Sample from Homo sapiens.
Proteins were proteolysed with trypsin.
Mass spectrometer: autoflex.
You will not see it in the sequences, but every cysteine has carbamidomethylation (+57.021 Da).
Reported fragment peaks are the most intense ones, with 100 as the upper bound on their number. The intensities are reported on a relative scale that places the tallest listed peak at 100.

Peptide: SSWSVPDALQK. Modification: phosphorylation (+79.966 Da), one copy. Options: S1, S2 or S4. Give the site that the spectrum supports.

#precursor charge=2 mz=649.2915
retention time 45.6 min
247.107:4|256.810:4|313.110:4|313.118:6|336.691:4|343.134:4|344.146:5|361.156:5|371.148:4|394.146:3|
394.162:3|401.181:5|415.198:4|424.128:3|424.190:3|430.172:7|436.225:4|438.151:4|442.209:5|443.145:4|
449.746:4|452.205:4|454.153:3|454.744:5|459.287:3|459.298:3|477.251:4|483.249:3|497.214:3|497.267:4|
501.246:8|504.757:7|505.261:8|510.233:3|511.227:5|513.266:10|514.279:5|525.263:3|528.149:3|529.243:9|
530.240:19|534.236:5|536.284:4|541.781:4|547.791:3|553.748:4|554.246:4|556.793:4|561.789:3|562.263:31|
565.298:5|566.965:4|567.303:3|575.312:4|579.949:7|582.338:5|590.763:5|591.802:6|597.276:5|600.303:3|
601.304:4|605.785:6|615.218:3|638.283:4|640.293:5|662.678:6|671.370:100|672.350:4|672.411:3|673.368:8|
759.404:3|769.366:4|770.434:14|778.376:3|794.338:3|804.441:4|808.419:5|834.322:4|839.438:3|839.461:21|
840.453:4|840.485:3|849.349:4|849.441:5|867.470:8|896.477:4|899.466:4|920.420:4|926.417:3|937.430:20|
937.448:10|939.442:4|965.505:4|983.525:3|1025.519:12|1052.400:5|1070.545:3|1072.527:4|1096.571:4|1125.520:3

Placement on S4 fits b3 at 361.156, y9++ at 562.263 and y8 at 937.448; placement on S2 does not. Supporting ion data: y9++ at 562.263, y10++ at 605.785 and y8 at 937.448. Fit: S4, not S1. The modification is located at S4, i.e. SSWS[+79.9663]VPDALQK.

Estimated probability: 0.99
What each peak is: 343.134 (b3-H2O), 361.156 (b3), 430.172 (b4-H3PO4), 459.298 (y4), 513.266 (y9-H3PO4++), 528.149 (b4), 529.243 (b5-H3PO4), 553.748 (y9-NH3++), 554.246 (y9-NH3++ iso1), 556.793 (y10-H3PO4++), 562.263 (y9++), 597.276 (y10-NH3++), 600.303 (precursor-H3PO4++), 605.785 (y10++), 640.293 (precursor-H2O++), 671.370 (y6), 770.434 (y7), 839.461 (y8-H3PO4), 920.420 (y8-NH3), 937.448 (y8)